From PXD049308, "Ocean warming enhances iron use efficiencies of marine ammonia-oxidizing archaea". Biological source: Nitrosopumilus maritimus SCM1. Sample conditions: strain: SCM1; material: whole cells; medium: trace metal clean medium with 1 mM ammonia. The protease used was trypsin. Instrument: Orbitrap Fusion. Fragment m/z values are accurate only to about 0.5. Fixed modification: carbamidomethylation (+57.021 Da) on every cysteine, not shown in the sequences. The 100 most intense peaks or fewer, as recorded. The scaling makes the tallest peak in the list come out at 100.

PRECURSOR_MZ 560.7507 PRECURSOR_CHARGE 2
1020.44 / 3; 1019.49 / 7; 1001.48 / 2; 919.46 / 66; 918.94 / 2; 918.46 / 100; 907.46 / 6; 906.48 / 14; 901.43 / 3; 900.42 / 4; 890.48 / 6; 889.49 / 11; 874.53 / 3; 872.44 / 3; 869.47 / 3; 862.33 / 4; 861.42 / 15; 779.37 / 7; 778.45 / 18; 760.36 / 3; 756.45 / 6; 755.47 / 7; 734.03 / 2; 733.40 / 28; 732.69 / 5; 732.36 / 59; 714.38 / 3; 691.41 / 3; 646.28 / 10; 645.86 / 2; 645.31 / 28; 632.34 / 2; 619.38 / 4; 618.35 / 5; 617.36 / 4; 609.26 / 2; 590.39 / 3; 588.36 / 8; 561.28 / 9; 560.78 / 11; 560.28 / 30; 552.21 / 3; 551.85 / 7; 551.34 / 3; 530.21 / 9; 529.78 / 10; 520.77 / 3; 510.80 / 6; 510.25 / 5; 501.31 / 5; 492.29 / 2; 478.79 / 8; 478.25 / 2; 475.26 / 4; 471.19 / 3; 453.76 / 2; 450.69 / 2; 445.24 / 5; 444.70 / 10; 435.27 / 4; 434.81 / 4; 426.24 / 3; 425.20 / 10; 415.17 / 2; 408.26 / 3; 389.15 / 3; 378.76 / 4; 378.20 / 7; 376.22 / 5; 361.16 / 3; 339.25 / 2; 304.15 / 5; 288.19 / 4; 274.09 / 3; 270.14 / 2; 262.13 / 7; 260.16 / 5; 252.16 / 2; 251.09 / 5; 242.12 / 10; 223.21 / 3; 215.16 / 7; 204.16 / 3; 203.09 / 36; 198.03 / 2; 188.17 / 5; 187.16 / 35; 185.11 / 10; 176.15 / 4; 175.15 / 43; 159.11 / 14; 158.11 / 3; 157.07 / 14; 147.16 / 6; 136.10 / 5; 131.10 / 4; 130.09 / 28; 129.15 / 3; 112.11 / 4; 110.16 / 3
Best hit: TTGESGYYSR
ID confidence: 99%
Modifications: none | Chemical formula: C47H69N13O19 | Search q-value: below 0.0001 | Source protein: Ribosomal protein L16 (Nmar_0449, A9A5E6) | Location: 72-81 | Organism: Nitrosopumilus maritimus | Measured neutral mass: 1119.487 Da | Residues whose order the peaks leave open: S9-R10
What each peak is: 918.46 = y8, 732.36 = y6, 175.15 = y1 or a2, 203.09 = b2, 645.31 = y5, 861.42 = y7, 157.07 = y1-H2O, 425.20 = y3, 242.12 = b3-H2O, 185.11 = b2-H2O, 588.36 = y4, 1019.49 = y9, 262.13 = y2, 136.10 = immonium Y, 260.16 = b3, 862.33 = y7 iso1, 900.42 = y8-H2O, 408.26 = y3-NH3, 1020.44 = y9 iso1, 361.16 = a4, 714.38 = y6-H2O, 389.15 = b4, 426.24 = y3 iso1, 1001.48 = y9-H2O